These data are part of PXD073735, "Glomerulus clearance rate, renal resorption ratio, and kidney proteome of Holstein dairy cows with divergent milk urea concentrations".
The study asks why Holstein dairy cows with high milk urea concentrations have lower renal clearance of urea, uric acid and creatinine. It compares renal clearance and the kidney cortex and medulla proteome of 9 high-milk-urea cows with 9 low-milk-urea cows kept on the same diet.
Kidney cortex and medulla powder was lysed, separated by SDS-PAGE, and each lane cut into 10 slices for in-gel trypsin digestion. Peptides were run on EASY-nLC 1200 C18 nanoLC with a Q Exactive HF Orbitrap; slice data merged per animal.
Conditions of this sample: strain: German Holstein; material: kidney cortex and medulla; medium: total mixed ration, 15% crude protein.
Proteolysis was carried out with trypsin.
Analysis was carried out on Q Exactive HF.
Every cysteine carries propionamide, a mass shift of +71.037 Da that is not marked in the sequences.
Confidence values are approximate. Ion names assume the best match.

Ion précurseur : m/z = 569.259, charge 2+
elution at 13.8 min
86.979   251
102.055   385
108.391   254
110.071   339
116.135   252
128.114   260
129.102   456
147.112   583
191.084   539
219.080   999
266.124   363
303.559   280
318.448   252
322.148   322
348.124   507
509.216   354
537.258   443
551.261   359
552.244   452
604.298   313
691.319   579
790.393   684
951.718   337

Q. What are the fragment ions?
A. 147.112 y1 +K, 604.298 y5, 691.319 y6 +S, 790.393 y7 +V, 219.080 b2 +M(+15.99)A, 348.124 b3 +E, 129.102 y1-H2O, 191.084 a2, 537.258 parent-CH4SO²⁺, 102.055 imm E

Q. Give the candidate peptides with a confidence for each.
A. M(+15.99)AEVSAEEQK
Conf.: 99%

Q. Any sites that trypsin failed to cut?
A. Zero.

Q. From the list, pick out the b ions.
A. b2 and b3.